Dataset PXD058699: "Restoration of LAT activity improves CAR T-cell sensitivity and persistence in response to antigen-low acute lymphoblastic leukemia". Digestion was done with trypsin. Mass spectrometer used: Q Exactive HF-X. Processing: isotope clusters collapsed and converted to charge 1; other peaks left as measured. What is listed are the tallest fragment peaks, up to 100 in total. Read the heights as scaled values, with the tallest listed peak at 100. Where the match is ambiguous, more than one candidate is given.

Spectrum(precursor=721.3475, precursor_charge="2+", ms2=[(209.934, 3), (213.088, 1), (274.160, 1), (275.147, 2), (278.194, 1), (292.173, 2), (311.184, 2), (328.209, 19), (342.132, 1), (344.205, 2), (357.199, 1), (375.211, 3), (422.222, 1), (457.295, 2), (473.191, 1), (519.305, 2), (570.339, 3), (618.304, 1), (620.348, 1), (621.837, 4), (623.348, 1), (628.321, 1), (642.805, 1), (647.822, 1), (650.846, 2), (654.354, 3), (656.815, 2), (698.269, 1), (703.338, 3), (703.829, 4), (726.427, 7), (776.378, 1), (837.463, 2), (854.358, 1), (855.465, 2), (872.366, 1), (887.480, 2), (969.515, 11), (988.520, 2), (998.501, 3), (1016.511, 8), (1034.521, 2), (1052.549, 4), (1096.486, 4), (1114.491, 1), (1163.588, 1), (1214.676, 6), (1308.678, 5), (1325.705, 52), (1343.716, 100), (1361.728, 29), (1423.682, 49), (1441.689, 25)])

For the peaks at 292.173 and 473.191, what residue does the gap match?
The gap amounts to 181.018; the matching residue is threonine (T) with phosphorylation at residue mass 181.014.

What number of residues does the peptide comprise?
Residues: 11.

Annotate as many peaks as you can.
1441.689 precursor, 328.209 y(2), 969.515 y(8), 1016.511 b(9)-H3PO4, 726.427 y(6), 1214.676 y(10)-H3PO4, 1052.549 y(9)-H3PO4, 1096.486 b(9)-H2O, 570.339 y(4), 375.211 b(3)-H3PO4, 855.465 y(7), 292.173 b(2), 311.184 y(2)-NH3, 275.147 b(2)-NH3, 887.480 b(8)-H3PO4, 837.463 y(7)-H2O, 854.358 b(7)-H2O, 872.366 b(7), 473.191 b(3), 274.160 b(2)-H2O, 1114.491 b(9), 698.269 b(5)-H2O, 647.822 y(10)-H2O^2+, 1163.588 b(10)-H3PO4

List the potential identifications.
ER[Label:13C(6)]T[Phospho]NEGVIEFR[Label:13C(6)] [secure, 99%]

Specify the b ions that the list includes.
b2, b3, b7 and b9.